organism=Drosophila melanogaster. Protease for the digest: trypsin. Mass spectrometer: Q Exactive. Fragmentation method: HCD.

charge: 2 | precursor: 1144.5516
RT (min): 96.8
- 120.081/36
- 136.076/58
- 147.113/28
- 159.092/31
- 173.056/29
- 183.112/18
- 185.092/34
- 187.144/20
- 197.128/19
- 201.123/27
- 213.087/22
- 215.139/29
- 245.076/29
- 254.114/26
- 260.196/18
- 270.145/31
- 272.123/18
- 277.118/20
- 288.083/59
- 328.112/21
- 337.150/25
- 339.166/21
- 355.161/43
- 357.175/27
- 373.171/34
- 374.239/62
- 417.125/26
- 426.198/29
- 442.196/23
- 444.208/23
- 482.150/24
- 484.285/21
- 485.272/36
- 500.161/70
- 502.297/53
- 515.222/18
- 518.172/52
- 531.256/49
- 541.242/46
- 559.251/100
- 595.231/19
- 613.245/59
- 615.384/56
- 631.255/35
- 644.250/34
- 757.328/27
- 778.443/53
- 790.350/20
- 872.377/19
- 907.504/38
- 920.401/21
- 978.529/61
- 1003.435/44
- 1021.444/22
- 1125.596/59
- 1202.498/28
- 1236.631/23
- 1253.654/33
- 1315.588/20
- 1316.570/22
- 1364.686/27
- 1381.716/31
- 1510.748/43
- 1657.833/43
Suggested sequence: DGDETLFEQQFAEYLQNLK
Conf.: probable, 90%
Elemental formula: C102H150N24O36
Monoisotopic mass: 2287.0645 Da
Intensity explained: 54%
Cleavages seen: 16 of 18
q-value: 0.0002
Source protein: Transient receptor potential cation channel protein painless (pain, Q9W0Y6)
Position in protein: 229-247
Species: Drosophila melanogaster
Annotation: 120.081 = imm(F), 136.076 = imm(Y), 147.113 = y1, 173.056 = b2, 187.144 = internal TL-CO, 197.128 = internal TL-H2O, 215.139 = internal TL, 245.076 = internal DE, 260.196 = y2, 277.118 = internal FE, 288.083 = b3, 374.239 = y3, 417.125 = b4, 484.285 = y4-H2O, 485.272 = y4-NH3, 500.161 = b5-H2O, 502.297 = y4, 518.172 = b5, 613.245 = b6-H2O, 615.384 = y5, 631.255 = b6, 778.443 = y6, 978.529 = y8, 1125.596 = y9, 1236.631 = y10-NH3, 1253.654 = y10, 1364.686 = y11-NH3, 1381.716 = y11, 1510.748 = y12, 1657.833 = y13